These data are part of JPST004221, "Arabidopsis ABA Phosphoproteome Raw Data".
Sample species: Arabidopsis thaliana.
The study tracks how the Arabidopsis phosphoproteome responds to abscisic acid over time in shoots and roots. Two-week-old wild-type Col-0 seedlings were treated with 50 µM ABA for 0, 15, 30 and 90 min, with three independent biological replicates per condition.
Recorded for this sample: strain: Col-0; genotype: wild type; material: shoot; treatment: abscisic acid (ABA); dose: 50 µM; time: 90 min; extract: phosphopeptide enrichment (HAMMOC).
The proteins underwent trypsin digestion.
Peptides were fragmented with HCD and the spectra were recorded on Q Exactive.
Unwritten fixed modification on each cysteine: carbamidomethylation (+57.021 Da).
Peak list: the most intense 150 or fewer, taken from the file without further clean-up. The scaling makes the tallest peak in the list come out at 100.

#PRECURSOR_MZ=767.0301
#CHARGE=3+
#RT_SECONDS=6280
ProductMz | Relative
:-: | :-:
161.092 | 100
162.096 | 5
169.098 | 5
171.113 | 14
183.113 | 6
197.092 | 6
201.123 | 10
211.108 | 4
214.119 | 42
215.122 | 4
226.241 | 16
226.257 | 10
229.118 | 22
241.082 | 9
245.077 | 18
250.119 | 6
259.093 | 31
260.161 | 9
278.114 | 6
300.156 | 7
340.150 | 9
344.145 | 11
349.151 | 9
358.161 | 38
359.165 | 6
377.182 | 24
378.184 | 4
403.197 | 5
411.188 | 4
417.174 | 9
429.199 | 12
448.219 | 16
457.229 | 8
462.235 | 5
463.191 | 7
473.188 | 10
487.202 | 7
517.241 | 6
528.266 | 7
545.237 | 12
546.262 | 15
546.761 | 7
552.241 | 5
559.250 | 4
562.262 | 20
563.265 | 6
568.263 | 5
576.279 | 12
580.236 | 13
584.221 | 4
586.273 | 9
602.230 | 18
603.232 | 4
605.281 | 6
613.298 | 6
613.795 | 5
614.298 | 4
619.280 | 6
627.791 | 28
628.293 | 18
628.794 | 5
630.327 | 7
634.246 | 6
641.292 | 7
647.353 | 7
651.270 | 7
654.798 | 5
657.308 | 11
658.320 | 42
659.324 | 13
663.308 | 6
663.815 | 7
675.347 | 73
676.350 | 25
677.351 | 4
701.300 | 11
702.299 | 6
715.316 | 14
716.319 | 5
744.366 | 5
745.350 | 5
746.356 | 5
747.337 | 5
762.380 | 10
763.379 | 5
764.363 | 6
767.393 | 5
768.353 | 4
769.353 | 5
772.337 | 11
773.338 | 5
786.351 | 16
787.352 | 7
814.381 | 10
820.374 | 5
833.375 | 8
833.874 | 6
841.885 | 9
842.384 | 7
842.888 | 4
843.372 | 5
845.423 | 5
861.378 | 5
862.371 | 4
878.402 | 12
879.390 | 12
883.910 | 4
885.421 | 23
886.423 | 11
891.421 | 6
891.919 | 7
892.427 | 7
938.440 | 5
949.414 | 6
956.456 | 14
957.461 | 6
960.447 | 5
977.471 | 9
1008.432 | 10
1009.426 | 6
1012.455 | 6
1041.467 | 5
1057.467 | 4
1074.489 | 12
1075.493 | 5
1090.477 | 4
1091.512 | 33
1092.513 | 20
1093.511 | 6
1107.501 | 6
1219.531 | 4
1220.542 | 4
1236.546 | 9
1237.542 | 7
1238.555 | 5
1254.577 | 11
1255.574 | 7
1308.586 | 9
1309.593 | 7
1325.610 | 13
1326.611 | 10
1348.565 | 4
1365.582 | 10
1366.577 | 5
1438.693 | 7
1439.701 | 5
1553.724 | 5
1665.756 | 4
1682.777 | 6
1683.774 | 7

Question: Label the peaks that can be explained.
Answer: 161.09 (y2 +AA), 260.16 (y3 +V), 861.38 (y8), 214.12 (b2 +VN), 377.18 (b3 +Y), 448.22 (b4 +A), 562.26 (b5 +N), 675.35 (b6 +I), 762.38 (b7 +S), 977.47 (b9 +TN), 1091.51 (b10 +N), 1254.58 (b11 +Y), 1325.61 (b12 +A), 1438.69 (b13 +L), 1553.72 (b14 +D), 1682.78 (b15 +E), 843.37 (y8-H2O), 956.46 (y9-H2O), 197.09 (b2-NH3), 545.24 (b5-NH3), 658.32 (b6-NH3), 744.37 (b7-H2O), 745.35 (b7-NH3), 845.42 (b8-H2O), 960.45 (b9-NH3), 1074.49 (b10-NH3), 1308.59 (b12-NH3), 647.35 (a6), 171.11 (int. VA), 183.11 (int. IS-H2O), 201.12 (int. IS), 229.12 (int. LD), 241.08 (int. EE-H2O), 245.08 (int. DE), 250.12 (int. NY-CO), 259.09 (int. EE), 278.11 (int. NY), 300.16 (int. ALD), 340.15 (int. LDE-H2O), 344.15 (int. DEV), 349.15 (int. NYA), 358.16 (int. LDE), 417.17 (int. STNN), 429.20 (int. ALDE), 457.23 (int. LDEV), 462.24 (int. YANI), 463.19 (int. NYAN), 473.19 (int. DEVE), 487.20 (int. EVEE), 162.10 (y2 13C), 215.12 (b2 13C), 359.17 (int. LDE 13C), 378.18 (b3 13C), 563.27 (b5 13C), 659.32 (b6-NH3 13C), 676.35 (b6 13C), 677.35 (b6 13C2), 746.36 (b7-NH3 13C), 763.38 (b7 13C), 957.46 (y9-H2O 13C), 1075.49 (b10-NH3 13C), 1092.51 (b10 13C), 1093.51 (b10 13C2), 1255.57 (b11 13C), 1309.59 (b12-NH3 13C), 1326.61 (b12 13C), 1439.70 (b13 13C), 1683.77 (b15 13C)

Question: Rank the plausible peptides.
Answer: VNYANISTNNYALDEVEEVAA [0.99]

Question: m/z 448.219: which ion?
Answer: m/z 448.219 is b4: the first 4 residues (VNYA), charge 1+.